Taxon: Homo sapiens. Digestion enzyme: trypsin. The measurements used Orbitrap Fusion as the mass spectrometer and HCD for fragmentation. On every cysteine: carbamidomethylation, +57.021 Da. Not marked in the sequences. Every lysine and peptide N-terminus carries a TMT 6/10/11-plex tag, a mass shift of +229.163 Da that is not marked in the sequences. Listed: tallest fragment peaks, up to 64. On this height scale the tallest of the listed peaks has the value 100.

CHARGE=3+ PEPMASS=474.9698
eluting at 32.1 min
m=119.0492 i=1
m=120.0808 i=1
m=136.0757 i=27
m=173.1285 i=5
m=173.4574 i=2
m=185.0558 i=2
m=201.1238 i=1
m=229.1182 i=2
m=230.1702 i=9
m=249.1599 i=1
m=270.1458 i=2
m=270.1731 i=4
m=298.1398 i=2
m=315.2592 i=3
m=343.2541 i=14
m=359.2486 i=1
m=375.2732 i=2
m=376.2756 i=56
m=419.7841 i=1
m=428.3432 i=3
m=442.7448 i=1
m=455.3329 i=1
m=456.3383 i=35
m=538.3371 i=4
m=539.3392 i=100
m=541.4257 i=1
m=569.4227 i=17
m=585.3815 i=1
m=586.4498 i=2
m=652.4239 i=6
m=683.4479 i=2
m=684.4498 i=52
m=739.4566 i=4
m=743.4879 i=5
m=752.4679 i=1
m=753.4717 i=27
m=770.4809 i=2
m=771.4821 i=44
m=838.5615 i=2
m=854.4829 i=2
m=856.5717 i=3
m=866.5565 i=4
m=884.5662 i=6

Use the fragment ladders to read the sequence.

A precursor at m/z 474.9698 with charge 3+ means a neutral mass of 1421.888 Da.

y ladder (C-terminus first), start = water + proton (19.018):
y1 376.2756: +357.2578 = K(+229.16)
y2 539.3392: +163.0636 = Y
y3 652.4239: +113.0847 = L/I
y4 739.4566: +87.0327 = S
y5 854.4829: +115.0263 = D
MH+ exceeds the last y ion by 568.41, corresponding to a gap that this step does not resolve

The b ions, taken from the N-terminus, build up from a proton (1.007):
b1 343.2541: +342.2468 = L/I with the terminal +229.16
b2 456.3383: +113.0842 = L/I
b3 569.4227: +113.0844 = L/I
b4 684.4498: +115.0271 = D
b5 771.4821: +87.0323 = S
b6 884.5662: +113.0841 = L/I
From the final b ion to the whole peptide (MH+ minus water): 520.32 = a gap that fits K(+229.16) + Y (order open)

Peptide matched to the spectrum: ILIDSIYK, computed mass 1421.890 Da. The mass differences alone cannot distinguish L from I.

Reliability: very strong, 99%
Matched peaks: 136.0757 (imm(Y)); 173.1285 (int(SI-CO)); 201.1238 (int(SI)); 229.1182 (int(ID)); 230.1702 (intact tag); 270.1731 (y2++); 315.2592 (a1); 343.2541 (b1); 359.2486 (y1-NH3); 376.2756 (y1); 428.3432 (a2); 456.3383 (b2); 539.3392 (y2); 541.4257 (a3); 569.4227 (b3); 652.4239 (y3); 684.4498 (b4); 739.4566 (y4); 743.4879 (a5); 753.4717 (b5-H2O); 771.4821 (b5); 854.4829 (y5); 856.5717 (a6); 866.5565 (b6-H2O); 884.5662 (b6)